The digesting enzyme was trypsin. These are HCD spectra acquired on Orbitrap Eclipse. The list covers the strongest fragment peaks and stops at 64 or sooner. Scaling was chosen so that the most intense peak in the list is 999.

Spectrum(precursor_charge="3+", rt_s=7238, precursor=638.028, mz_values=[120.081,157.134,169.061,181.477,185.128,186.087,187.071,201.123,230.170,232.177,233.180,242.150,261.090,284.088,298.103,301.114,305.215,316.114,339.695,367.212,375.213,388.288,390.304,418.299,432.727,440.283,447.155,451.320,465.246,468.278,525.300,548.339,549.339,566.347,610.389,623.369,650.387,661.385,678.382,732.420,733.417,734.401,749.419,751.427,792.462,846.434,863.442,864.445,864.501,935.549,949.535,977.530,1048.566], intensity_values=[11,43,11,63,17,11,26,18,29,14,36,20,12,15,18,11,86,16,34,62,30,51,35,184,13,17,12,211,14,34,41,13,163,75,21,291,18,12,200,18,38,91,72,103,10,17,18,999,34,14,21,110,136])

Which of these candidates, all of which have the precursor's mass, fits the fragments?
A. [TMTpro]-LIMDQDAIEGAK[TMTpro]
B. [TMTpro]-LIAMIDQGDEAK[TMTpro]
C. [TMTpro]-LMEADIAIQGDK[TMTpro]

Final answer: C, [TMTpro]-LMEADIAIQGDK[TMTpro].

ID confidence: 99%
Fragment ions: 864.445 -> b5, 623.369 -> y3, 451.320 -> y1, 678.382 -> b3, 418.299 -> b1, 549.339 -> b2, 1048.566 -> b7, 977.530 -> b6, 751.427 -> y4, 734.401 -> y4-17, 305.215 -> intact tag, 566.347 -> y2, 749.419 -> b4, 367.212 -> y4-18^2, 157.134 -> int. IA-28, 733.417 -> y4-18, 390.304 -> a1, 468.278 -> y6^2, 187.071 -> int. AD, 949.535 -> a6, 242.150 -> int. IQ, 650.387 -> a3, 298.103 -> int. EAD-18, 846.434 -> b5-18, 185.128 -> int. IA, 316.114 -> int. EAD, 935.549 -> y6, 548.339 -> y2-18, 447.155 -> int. MEAD, 261.090 -> int. ME, 186.087 -> int. QG, 301.114 -> int. QGD